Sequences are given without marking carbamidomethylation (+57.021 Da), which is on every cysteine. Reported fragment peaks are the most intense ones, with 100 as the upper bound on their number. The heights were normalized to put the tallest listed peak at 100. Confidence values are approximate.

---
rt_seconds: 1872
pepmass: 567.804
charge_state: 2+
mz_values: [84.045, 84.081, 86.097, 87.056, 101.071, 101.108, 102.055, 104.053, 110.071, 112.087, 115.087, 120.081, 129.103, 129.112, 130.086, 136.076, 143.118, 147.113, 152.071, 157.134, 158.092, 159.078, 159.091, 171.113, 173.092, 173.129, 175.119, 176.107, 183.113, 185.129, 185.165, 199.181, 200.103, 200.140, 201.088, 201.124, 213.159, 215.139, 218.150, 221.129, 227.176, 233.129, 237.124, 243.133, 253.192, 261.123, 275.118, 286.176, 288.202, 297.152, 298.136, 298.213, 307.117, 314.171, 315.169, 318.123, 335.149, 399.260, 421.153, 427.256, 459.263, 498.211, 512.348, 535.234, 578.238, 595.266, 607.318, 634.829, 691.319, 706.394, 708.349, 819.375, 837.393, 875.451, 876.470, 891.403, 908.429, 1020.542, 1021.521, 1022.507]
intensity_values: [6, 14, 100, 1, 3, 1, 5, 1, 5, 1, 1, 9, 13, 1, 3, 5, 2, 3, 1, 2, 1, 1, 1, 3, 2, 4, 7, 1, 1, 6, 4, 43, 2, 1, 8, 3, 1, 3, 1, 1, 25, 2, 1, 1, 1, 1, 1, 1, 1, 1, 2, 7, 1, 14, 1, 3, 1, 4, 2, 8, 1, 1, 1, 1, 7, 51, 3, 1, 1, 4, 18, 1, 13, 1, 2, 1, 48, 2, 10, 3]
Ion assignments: 175.119 y1, 335.149 y2, 498.211 y3, 595.266 y4, 298.136 y4 2+, 708.349 y5, 837.393 y6, 908.429 y7, 1021.521 y8, 227.176 b2, 298.213 b3, 427.256 b4, 158.092 y1-NH3, 318.123 y2-NH3, 578.238 y4-NH3, 691.319 y5-NH3, 819.375 y6-H2O, 891.403 y7-NH3, 199.181 a2, 399.260 a4, 157.134 internal-LA-CO, 173.092 internal-AE-CO, 185.129 internal-LA, 201.088 internal-AE, 215.139 internal-EI-CO, 233.129 internal-PY-CO, 243.133 internal-EI, 261.123 internal-PY, 314.171 internal-LAE, 421.153 internal-PYC, 84.045 immonium E-H2O, 86.097 immonium L/I, 102.055 immonium E, 112.087 immonium R-NH3, 129.112 immonium R, 136.076 immonium Y
Best match: ILAEIPYCR (99%)
Mods: only the fixed ones
Molecular formula: C51H83N13O14S
Protein: Cysteine desulfurase IscS (nifS, B0MA19)
Residues: 276-284
Organism: Anaerostipes caccae

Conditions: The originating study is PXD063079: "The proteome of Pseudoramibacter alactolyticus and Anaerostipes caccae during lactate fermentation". Species listed for the study: Anaerostipes caccae and Pseudoramibacter alactolyticus. The peptides come from proteins digested with trypsin. MS/MS on Q Exactive, fragmentation by HCD.